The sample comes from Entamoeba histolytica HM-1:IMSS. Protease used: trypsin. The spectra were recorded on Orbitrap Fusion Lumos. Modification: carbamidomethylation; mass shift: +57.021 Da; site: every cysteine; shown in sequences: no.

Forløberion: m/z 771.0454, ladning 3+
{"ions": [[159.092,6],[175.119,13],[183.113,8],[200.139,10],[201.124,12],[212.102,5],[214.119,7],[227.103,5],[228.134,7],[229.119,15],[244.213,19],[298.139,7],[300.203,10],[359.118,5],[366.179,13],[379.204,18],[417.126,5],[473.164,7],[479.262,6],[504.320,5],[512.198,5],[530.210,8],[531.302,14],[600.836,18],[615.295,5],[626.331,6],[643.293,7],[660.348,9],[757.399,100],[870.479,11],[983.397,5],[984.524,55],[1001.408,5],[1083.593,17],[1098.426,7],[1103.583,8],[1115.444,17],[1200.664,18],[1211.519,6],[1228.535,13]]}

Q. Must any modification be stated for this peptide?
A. No.

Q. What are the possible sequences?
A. LDADDINEDNLVNLPEAWVR (0.99)

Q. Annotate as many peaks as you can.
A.
159.092,imm W
175.119,y1
200.139,int. IN-CO
201.124,a2
214.119,int. VN
227.103,int. PE
228.134,int. IN
229.119,b2
298.139,int. PEA
359.118,int. NED
379.204,y6++
417.126,int. DADD
473.164,int. NEDN
512.198,b5-H2O
530.210,b5
531.302,y4
615.295,a6
643.293,b6
660.348,y5
757.399,y6
870.479,y7
983.397,b9-H2O
984.524,y8
1001.408,b9
1083.593,y9
1098.426,b10-NH3
1115.444,b10
1211.519,b11-NH3
1228.535,b11

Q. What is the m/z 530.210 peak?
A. m/z 530.210: b5, the first 5 residues (LDADD), charge 1+.

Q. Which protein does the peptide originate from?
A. Calpain large subunit domain III containing protein (EHI_146330, C4M9C0), residues 522 to 541.

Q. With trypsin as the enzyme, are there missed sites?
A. No, none.